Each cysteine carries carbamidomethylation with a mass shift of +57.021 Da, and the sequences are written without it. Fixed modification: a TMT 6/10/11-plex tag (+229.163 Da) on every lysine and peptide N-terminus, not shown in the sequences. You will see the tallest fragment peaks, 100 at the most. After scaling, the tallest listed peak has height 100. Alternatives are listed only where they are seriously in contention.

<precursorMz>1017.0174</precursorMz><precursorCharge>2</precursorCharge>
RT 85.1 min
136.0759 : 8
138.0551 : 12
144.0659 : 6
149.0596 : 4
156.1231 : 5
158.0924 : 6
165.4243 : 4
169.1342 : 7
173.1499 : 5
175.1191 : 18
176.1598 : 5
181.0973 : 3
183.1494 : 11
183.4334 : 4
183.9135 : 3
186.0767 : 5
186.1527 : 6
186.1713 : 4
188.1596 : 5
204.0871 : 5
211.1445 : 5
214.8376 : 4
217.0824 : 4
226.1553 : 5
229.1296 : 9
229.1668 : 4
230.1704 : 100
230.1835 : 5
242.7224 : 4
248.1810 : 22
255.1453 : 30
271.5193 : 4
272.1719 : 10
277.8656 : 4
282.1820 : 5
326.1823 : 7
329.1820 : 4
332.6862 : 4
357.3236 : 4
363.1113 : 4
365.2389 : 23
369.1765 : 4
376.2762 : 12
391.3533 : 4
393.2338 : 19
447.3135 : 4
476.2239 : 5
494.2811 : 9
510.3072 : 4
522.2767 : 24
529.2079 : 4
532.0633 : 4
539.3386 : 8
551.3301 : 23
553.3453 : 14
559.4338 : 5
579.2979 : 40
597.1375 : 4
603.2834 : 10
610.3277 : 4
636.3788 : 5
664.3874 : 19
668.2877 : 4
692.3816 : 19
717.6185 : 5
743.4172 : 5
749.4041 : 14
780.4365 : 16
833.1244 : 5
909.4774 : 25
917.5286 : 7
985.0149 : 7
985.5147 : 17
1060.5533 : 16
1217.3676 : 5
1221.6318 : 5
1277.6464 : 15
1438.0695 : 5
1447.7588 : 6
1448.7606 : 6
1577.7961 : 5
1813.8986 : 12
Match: YEGIGPVDESGM[Oxidation]PIAPR [very high, 99%]
Monoisotopic mass: 2032.0138 Da; Precursor error: +3.2 ppm; Explained intensity: 57%; Source protein: Vinexin (Sorbs3, Q9R1Z8); Residues: 170-186; Neutral mass: 2032.020 Da
Assigned peaks:
175.1191 → y1
272.1719 → y2
553.3453 → y5
393.2338 → b1
522.2767 → b2
579.2979 → b3
692.3816 → b4
749.4041 → b5
1060.5533 → b8
158.0924 → y1-NH3
255.1453 → y2-NH3
326.1823 → y3-NH3
636.3788 → y6-CH4SO
780.4365 → y8-CH4SO
909.4774 → y9-CH4SO
1277.6464 → y13-CH4SO
1447.7588 → y15-CH4SO
365.2389 → a1
494.2811 → a2
664.3874 → a4
985.0149 → precursor-CH4SO²⁺
282.1820 → internal PIA
369.1765 → internal GPVD
136.0759 → immonium Y
230.1704 → intact tag
1448.7606 → y15-CH4SO 13C

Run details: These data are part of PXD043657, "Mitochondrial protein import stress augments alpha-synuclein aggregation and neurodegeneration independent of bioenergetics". Organism: Mus musculus. Experimental condition: material: spinal cord, Triton X-100 insoluble fraction; extract: 0.5% Triton X-100 insoluble fraction. The digesting enzyme was trypsin. Data were collected on Orbitrap Fusion Lumos.